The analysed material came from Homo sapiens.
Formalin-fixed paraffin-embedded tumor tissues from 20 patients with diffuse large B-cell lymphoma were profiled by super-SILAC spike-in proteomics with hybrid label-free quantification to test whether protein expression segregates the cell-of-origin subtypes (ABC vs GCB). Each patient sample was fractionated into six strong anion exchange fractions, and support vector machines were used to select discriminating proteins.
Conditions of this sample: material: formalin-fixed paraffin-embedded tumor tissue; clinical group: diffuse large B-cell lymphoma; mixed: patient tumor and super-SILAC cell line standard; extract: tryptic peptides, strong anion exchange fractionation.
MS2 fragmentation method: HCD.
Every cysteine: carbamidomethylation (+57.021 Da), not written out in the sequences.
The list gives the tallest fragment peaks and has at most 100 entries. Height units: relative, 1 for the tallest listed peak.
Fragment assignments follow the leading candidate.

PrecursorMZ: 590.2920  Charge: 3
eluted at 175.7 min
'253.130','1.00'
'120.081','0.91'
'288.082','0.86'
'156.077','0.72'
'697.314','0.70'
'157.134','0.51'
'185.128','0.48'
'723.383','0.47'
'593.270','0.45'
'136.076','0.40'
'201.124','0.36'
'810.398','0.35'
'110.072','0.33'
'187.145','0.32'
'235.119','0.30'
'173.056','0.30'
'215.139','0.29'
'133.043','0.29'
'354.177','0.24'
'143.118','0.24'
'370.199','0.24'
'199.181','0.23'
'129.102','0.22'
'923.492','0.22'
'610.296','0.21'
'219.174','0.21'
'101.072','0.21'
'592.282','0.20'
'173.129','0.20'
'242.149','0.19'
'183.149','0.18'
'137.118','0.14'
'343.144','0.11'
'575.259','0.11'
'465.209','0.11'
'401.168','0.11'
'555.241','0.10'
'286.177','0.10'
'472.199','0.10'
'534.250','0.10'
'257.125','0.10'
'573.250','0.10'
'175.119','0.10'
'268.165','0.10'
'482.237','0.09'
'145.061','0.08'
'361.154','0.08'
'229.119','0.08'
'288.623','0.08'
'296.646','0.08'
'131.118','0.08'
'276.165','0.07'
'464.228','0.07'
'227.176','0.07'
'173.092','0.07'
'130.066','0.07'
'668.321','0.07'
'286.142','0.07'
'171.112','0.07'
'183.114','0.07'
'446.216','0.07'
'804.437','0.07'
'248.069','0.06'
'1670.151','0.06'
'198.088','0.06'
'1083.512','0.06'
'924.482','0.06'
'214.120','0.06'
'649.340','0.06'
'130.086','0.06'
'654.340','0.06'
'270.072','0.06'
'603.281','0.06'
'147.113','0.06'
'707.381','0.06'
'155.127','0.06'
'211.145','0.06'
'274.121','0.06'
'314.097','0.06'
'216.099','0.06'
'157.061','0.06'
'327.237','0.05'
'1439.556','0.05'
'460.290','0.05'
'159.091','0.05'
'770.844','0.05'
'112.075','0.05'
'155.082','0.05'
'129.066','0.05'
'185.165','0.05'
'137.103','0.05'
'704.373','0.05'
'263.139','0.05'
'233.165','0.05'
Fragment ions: 156.077 y1+; 253.130 y2+; 354.177 y3+; 482.237 y4+; 610.296 y5+; 723.383 y6+; 923.492 y8+; 1083.512 y9+; 649.340 y11++; 173.056 b2+; 288.082 b3+; 401.168 b4+; 472.199 b5+; 573.250 b6+; 235.119 y2-H2O+; 464.228 y4-H2O+; 465.209 y4-NH3+; 592.282 y5-H2O+; 593.270 y5-NH3+; 296.646 y5-H2O++; 270.072 b3-H2O+; 555.241 b6-H2O+; 668.321 b7-H2O+; 145.061 a2+; 268.165 internal-LAT-H2O; 286.142 internal-GDL; 286.177 internal-LAT; 343.144 internal-LCS-H2O; 361.154 internal-LCS; 101.072 imm(Q); 110.072 imm(H); 133.043 imm(C(cam))
Likeliest peptide: DGDLATLCSLLQQTPH 99%
PTMs: only the fixed ones | Calculated mass: 1767.8461 Da | Protein: Ankyrin repeat domain-containing protein 10 (ANKRD10, Q9NXR5) | Neutral mass: 1767.854 Da